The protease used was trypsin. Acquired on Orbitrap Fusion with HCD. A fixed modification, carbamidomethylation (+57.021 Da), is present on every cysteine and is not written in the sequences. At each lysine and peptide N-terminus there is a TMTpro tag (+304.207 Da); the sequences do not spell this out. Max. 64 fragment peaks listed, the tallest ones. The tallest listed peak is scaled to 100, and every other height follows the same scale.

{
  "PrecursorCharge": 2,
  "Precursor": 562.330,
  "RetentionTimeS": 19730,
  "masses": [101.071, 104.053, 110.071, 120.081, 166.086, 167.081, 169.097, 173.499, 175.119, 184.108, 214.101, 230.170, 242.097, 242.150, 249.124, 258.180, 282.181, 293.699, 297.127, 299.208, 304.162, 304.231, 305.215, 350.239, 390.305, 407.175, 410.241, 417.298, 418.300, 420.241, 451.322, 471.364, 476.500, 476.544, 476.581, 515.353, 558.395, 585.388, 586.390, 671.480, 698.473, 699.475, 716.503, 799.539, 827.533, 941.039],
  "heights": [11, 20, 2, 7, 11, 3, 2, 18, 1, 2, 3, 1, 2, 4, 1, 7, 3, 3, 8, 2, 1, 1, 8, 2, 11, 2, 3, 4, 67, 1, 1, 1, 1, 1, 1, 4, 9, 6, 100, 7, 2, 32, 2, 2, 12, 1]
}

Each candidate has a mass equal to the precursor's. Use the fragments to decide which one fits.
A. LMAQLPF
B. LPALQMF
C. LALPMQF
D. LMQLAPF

B
A count of matched b and y ions gives 2 for A, 7 for B, 3 for C and 2 for D.

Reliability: 0.99
Explained peaks:
101.071	immonium Q
104.053	immonium M
120.081	immonium F
166.086	y1
169.097	internal-PA
242.150	internal-LQ
282.181	internal-PAL
297.127	y2
305.215	cleaved tag
390.305	a1
407.175	y3-H2O
410.241	internal-PALQ
418.300	b1
515.353	b2
558.395	a3
586.390	b3
671.480	a4
699.475	b4
799.539	a5
827.533	b5